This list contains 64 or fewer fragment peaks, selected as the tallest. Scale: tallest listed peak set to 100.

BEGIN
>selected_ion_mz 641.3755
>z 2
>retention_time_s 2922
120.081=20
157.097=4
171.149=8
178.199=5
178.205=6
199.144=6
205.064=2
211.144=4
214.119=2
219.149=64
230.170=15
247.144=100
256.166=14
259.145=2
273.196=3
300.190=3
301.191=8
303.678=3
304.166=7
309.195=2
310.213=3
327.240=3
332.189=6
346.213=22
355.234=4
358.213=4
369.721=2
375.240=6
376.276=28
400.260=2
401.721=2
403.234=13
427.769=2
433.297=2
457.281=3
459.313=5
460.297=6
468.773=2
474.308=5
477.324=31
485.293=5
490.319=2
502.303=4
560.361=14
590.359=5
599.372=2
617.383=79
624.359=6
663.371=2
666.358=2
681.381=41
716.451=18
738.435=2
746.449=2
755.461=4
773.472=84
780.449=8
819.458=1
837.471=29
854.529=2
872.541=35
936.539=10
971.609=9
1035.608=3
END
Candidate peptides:
1) VFVVGVGM(+15.99)TK(+229.16)	secure
Precursor mass error: -0.1 ppm | Share of listed intensity explained: 87% | Cleavages seen: 8 of 9 | Species: Mus musculus | Precursor neutral mass: 1280.736 Da
Peak identities: 376.28 (y1); 477.32 (y2); 624.36 (y3); 681.38 (y4); 780.45 (y5); 837.47 (y6); 936.54 (y7); 468.77 (y7^2); 1035.61 (y8); 247.14 (b2); 346.21 (b3); 502.30 (b5); 459.31 (y2-18); 460.30 (y2-17); 560.36 (y3-64); 617.38 (y4-64); 663.37 (y4-18); 716.45 (y5-64); 773.47 (y6-64); 819.46 (y6-18); 872.54 (y7-64); 971.61 (y8-64); 219.15 (a2); 474.31 (a5); 157.10 (int VG); 171.15 (int VV-28); 199.14 (int VV); 205.06 (int GM(+15.99)); 214.12 (int GVG); 256.17 (int VVG); 355.23 (int VVGV); 403.23 (int FVVG); 120.08 (imm F); 230.17 (whole tag)

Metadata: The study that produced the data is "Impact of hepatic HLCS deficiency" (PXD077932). The analysed material came from Mus musculus. Experimental condition: run type: fraction series; material: liver; genotype: Hlcs floxed; time: 24 h fasted; tmt mix: eGFP-injected control and iCre-injected Hlcs liver knockout; fraction: 5. Protease used: trypsin. The instrument in this experiment was Orbitrap Fusion Lumos; ions were fragmented by HCD.